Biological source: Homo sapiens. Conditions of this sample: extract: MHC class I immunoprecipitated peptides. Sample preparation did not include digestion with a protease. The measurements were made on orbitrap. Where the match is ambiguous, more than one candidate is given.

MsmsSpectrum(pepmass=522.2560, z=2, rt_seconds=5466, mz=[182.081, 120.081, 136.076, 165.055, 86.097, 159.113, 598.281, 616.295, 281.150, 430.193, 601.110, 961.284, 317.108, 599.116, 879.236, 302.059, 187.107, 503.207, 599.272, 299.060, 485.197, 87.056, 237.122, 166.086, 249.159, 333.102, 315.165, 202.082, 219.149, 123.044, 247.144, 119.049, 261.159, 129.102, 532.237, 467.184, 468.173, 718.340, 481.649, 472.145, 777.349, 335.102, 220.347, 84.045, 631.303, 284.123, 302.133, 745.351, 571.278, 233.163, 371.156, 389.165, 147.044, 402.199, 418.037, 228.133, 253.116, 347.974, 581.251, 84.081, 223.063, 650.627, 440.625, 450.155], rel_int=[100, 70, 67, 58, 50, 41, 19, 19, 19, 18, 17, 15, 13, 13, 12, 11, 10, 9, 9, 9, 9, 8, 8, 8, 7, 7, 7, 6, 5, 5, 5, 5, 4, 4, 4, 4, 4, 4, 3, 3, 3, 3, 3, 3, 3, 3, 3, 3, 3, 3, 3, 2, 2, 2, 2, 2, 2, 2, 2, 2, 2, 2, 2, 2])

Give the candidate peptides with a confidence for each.
#1 SVDSNLFVY (0.99)

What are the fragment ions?
- 182.08: y1+
- 281.15: y2+
- 187.11: b2+
- 302.13: b3+
- 389.17: b4+
- 503.21: b5+
- 616.30: b6+
- 284.12: b3-H2O+
- 371.16: b4-H2O+
- 485.20: b5-H2O+
- 598.28: b6-H2O+
- 599.27: b6-NH3+
- 745.35: b7-H2O+
- 159.11: a2+
- 202.08: int(SN)
- 219.15: int(FV-CO)
- 228.13: int(NL)
- 233.16: int(LF-CO)
- 247.14: int(FV)
- 261.16: int(LF)
- 315.17: int(SNL)
- 317.11: int(DSN)
- 430.19: int(DSNL)
- 86.10: imm. L/I
- 87.06: imm. N
- 120.08: imm. F
- 136.08: imm. Y

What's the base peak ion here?
m/z 182.081 is identified as y1+, representing the last residue (Y), charge 1+.

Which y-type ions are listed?
y1 and y2.

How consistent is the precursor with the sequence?
The mass error is +0.3 ppm, as the calculated m/z is 522.2558.

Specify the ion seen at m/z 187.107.
The identity of the m/z 187.107 peak is b2+: the first 2 residues (SV), charge 1+.